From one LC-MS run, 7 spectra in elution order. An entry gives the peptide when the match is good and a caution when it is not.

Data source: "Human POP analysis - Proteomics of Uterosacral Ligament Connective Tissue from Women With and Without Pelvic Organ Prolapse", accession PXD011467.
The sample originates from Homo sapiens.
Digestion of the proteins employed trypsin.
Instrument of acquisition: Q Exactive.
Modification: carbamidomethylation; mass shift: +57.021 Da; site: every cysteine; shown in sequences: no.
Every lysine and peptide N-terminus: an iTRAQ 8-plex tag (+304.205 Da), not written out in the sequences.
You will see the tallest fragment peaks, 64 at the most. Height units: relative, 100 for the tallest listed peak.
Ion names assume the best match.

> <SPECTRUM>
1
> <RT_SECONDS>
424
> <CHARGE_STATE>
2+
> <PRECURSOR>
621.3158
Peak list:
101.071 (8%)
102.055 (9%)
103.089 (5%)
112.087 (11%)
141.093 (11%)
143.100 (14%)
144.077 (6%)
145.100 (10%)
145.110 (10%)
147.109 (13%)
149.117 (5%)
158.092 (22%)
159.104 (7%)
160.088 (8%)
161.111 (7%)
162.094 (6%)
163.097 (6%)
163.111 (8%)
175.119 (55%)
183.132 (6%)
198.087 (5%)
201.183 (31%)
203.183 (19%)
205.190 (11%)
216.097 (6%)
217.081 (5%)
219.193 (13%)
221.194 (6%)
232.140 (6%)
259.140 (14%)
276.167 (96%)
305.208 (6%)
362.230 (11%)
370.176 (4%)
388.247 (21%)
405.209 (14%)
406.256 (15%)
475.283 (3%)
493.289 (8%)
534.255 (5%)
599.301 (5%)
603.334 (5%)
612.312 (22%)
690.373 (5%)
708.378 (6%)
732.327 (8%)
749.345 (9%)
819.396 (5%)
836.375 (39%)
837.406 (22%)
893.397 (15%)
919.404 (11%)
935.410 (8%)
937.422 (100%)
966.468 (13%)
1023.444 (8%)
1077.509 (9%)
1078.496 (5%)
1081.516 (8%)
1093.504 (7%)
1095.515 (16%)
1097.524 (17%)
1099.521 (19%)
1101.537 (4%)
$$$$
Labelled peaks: [(175.12, "y1"), (276.17, "y2"), (405.21, "y3"), (534.26, "y4"), (749.35, "y6"), (836.38, "y7"), (406.26, "b1"), (493.29, "b2"), (708.38, "b4"), (966.47, "b6"), (158.09, "y1-NH3"), (259.14, "y2-NH3"), (732.33, "y6-NH3"), (475.28, "b2-H2O"), (603.33, "b3-H2O"), (690.37, "b4-H2O"), (612.31, "p-H2O^2+"), (101.07, "Imm-Q"), (102.06, "Imm-E"), (112.09, "Imm-R-NH3")]
Proposed peptides: {"TSQSEETR": "very strong, 99%"}
Calculated mass: 1240.6202 Da
Mass error: -2.5 ppm
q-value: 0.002
Neutral mass: 1240.617 Da
Residues whose order the peaks leave open: Q3-S4

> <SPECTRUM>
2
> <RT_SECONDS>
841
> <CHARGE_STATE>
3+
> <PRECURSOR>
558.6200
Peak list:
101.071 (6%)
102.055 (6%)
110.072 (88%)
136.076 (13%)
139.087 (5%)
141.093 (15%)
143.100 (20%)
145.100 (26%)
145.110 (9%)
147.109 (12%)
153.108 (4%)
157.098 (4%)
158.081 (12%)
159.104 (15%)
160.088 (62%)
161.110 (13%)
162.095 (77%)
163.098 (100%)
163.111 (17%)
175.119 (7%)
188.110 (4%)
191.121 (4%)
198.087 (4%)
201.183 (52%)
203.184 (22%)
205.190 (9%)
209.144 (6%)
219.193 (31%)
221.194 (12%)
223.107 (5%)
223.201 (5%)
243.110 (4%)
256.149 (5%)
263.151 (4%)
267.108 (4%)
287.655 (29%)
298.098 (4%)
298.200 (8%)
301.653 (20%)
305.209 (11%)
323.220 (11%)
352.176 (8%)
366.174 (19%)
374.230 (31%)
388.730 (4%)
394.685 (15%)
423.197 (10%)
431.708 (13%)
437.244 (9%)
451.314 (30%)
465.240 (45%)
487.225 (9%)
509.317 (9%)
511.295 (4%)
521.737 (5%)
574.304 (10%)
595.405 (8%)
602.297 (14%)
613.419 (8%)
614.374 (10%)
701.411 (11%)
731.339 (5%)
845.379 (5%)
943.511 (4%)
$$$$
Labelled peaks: [(451.31, "y1"), (614.37, "y2"), (701.41, "y3"), (943.51, "y6"), (465.24, "b1"), (602.30, "b2"), (301.65, "b2^2+"), (731.34, "b3"), (366.17, "b3^2+"), (394.69, "b4^2+"), (845.38, "b5"), (423.20, "b5^2+"), (487.23, "b6^2+"), (521.74, "b7-H2O^2+"), (437.24, "a1"), (574.30, "a2"), (101.07, "Imm-Q"), (102.06, "Imm-E"), (110.07, "Imm-H"), (136.08, "Imm-Y"), (305.21, "intact tag")]
Proposed peptides: {"CHEGGQSYK": "very strong, 99%"}
Calculated mass: 1672.8453 Da
Mass error: -4.2 ppm
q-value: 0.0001
Neutral mass: 1672.838 Da
Residues whose order the peaks leave open: none

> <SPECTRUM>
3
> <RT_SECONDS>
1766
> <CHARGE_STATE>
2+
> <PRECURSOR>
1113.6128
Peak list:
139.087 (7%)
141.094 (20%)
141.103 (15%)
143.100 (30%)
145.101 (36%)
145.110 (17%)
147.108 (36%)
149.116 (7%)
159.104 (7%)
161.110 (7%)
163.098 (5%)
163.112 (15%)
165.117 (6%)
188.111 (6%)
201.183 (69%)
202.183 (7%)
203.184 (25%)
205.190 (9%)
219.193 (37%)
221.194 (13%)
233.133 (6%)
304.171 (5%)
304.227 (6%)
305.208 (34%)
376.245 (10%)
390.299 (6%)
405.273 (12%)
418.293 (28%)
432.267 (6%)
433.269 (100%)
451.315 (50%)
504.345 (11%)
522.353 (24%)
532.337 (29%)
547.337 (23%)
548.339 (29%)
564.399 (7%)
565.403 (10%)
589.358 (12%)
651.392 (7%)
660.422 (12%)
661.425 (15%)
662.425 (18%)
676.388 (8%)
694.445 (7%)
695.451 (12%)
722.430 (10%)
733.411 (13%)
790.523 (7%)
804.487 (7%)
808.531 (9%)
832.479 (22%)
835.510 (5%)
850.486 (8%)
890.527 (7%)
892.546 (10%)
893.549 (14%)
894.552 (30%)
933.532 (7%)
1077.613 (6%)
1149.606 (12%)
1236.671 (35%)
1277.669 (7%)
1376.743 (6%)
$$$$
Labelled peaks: [(451.32, "y1"), (522.35, "y2"), (651.39, "y3"), (722.43, "y4"), (850.49, "y5"), (1077.61, "y7"), (433.27, "b1"), (532.34, "b2"), (589.36, "b3"), (676.39, "b4"), (733.41, "b5"), (832.48, "b6"), (933.53, "b7"), (1149.61, "b9"), (1277.67, "b10"), (405.27, "a1"), (504.35, "a2"), (804.49, "a6"), (305.21, "intact tag")]
Proposed peptides: {"QVGSGVTTDQVQAEAK": "very strong, 99%"}
Calculated mass: 2225.2113 Da
Mass error: -0.1 ppm
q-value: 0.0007
Neutral mass: 2225.211 Da
Residues whose order the peaks leave open: T8-D9

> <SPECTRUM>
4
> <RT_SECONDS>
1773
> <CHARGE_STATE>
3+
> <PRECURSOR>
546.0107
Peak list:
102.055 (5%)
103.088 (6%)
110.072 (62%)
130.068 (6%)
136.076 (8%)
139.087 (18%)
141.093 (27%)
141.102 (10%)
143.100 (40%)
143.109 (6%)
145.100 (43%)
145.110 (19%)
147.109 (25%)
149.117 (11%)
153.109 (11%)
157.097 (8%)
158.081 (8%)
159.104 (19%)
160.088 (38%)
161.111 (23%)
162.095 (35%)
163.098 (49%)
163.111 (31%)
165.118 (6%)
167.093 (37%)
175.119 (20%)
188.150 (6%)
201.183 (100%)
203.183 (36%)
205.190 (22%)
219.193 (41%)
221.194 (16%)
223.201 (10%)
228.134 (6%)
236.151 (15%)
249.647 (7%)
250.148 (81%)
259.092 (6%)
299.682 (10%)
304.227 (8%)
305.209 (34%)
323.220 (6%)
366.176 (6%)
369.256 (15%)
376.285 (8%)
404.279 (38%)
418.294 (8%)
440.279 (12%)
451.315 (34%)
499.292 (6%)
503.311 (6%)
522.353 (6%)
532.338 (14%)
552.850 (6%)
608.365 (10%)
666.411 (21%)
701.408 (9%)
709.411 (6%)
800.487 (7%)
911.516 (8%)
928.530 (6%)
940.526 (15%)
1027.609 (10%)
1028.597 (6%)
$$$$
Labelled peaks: [(451.32, "y1"), (503.31, "y6^2+"), (552.85, "y7^2+"), (404.28, "b1"), (532.34, "b2"), (608.37, "y8-NH3^2+"), (376.29, "a1"), (305.21, "intact tag")]
Proposed peptides: {"VQVQDVVLK": "weak, 55%", "none of these": "weak, 45%"}
Neutral mass: 1635.010 Da

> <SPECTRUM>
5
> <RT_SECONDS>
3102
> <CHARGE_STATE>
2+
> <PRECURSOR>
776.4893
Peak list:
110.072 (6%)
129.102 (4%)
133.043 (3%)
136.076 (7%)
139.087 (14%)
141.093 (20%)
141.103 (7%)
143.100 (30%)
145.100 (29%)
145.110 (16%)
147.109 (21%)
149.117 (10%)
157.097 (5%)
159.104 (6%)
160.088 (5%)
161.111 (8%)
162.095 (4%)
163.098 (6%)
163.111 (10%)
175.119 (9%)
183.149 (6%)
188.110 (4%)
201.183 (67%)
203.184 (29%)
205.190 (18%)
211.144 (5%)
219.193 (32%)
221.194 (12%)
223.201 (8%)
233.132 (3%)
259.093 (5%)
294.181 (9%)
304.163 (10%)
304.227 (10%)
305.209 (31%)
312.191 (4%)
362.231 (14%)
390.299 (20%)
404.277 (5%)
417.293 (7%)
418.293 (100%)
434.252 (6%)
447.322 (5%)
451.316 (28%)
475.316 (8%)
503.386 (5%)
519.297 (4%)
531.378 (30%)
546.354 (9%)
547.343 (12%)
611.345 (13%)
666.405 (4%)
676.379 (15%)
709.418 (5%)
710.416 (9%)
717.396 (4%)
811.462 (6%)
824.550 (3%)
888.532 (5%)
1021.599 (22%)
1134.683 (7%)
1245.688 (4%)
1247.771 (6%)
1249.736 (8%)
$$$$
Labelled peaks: [(451.32, "y1"), (611.35, "y2"), (710.42, "y3"), (811.46, "y4"), (1021.60, "y6"), (1134.68, "y7"), (418.29, "b1"), (531.38, "b2"), (824.55, "b5-H2O"), (390.30, "a1"), (503.39, "a2"), (294.18, "int(PLT-H2O)"), (312.19, "int(PLT)"), (133.04, "Imm-C(cam)"), (305.21, "intact tag")]
Proposed peptides: {"ILPLTVCK": "very strong, 99%"}
Calculated mass: 1550.9679 Da
Mass error: -2.5 ppm
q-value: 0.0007
Neutral mass: 1550.964 Da
Residues whose order the peaks leave open: P3-L4

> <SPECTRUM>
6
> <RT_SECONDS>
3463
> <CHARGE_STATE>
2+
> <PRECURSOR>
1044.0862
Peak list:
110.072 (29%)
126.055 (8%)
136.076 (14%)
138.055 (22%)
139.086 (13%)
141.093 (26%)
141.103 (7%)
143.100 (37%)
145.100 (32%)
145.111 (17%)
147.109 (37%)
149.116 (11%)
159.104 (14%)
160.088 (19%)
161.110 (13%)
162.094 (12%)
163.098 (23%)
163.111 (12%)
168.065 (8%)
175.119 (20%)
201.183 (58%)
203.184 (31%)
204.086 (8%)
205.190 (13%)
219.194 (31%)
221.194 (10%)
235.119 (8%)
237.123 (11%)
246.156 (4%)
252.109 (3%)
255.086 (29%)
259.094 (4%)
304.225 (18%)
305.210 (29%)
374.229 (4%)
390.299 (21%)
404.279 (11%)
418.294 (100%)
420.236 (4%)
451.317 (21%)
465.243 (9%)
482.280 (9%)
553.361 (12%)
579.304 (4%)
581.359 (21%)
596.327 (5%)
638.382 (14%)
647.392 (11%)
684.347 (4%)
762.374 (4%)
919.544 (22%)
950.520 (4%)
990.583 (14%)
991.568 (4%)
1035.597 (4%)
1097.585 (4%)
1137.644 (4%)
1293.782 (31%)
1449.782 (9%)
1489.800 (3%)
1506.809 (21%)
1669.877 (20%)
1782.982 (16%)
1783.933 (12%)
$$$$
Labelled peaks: [(175.12, "y1"), (246.16, "y2"), (482.28, "y4"), (596.33, "y5"), (919.54, "y8"), (990.58, "y9"), (1137.64, "y10"), (1449.78, "y13"), (1506.81, "y14"), (1669.88, "y15"), (418.29, "b1"), (581.36, "b2"), (638.38, "b3"), (950.52, "b6"), (1097.59, "b7"), (579.30, "y5-NH3"), (1489.80, "y14-NH3"), (390.30, "a1"), (553.36, "a2"), (110.07, "Imm-H"), (136.08, "Imm-Y"), (305.21, "intact tag")]
Proposed peptides: {"LYGPTNFAPIINHVAR": "very strong, 99%"}
Calculated mass: 2086.1630 Da
Mass error: -2.5 ppm
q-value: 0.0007
Neutral mass: 2086.158 Da
Residues whose order the peaks leave open: P4-N6, P9-I11, H13-V14

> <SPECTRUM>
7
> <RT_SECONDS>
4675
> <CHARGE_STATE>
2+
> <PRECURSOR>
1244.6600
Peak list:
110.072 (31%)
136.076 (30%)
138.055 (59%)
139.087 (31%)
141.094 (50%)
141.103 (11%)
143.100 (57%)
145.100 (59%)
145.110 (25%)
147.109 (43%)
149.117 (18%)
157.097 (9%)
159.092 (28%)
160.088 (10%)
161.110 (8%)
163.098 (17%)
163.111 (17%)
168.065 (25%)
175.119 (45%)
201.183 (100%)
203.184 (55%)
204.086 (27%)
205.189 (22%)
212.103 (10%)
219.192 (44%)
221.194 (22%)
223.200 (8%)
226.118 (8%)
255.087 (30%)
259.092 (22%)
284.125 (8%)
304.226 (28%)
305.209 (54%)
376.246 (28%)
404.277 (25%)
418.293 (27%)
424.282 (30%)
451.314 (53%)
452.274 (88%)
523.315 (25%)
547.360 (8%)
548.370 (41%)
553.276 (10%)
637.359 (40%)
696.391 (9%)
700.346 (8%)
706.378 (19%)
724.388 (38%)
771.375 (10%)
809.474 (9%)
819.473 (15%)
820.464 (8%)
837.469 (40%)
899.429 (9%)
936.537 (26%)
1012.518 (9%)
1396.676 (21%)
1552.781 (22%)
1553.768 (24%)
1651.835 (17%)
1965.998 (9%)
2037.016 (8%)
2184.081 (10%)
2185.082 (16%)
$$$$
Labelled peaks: [(175.12, "y1"), (553.28, "y4"), (700.35, "y5"), (771.38, "y6"), (899.43, "y7"), (1012.52, "y8"), (1396.68, "y11"), (1552.78, "y13"), (1651.84, "y14"), (1966.00, "y17"), (2037.02, "y18"), (452.27, "b1"), (523.32, "b2"), (637.36, "b3"), (724.39, "b4"), (837.47, "b5"), (936.54, "b6"), (706.38, "b4-H2O"), (819.47, "b5-H2O"), (424.28, "a1"), (696.39, "a4"), (809.47, "a5"), (136.08, "Imm-Y"), (305.21, "intact tag")]
Proposed peptides: {"FANSLVGVQQQLQAFNTYR": "very strong, 99%"}
Calculated mass: 2487.3177 Da
Mass error: -4.9 ppm
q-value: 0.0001
Neutral mass: 2487.305 Da
Residues whose order the peaks leave open: G7-V8, N16-Y18